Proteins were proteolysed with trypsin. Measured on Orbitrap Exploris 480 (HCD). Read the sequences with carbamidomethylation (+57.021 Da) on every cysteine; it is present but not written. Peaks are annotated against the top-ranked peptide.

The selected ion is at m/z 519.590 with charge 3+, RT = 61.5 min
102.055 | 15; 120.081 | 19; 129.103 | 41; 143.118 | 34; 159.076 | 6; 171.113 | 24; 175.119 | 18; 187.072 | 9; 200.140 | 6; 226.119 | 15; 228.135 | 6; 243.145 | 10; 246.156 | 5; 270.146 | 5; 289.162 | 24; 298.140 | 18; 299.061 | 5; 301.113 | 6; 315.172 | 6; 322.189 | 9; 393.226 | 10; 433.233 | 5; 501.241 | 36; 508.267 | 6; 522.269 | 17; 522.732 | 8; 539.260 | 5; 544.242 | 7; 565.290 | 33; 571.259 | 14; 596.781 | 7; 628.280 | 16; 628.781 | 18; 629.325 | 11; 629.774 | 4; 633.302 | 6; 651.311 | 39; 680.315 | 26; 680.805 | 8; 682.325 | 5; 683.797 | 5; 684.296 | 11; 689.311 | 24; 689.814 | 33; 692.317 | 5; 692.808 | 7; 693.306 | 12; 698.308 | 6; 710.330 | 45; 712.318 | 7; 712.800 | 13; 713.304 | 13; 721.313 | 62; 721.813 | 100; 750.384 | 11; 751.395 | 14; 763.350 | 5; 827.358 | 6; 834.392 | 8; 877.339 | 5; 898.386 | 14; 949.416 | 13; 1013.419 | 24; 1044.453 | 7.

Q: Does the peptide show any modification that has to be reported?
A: No, nothing to report.

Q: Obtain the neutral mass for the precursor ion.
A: Taking the proton mass 1.00728 off the m/z and then multiplying by 3 gives 1555.748 Da.

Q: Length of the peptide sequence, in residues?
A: It has 14 residues.

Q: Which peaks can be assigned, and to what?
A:
175.119,y1
246.156,y2
393.226,y3
522.269,y4
651.311,y5
750.384,y6
710.330,b7
633.302,y5-H2O
692.317,b7-H2O
102.055,a1
120.081,imm. F

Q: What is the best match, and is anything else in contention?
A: EVHVMGGPVEEFAR, probability 99%
Probable co-eluting peptide: IGENKDAM[Oxidation]DGWFR (3+), giving b2 171.113, y2 322.189, y3 508.267, y4 565.290, y5 680.315, y6 827.358, y7 898.386, y8 1013.419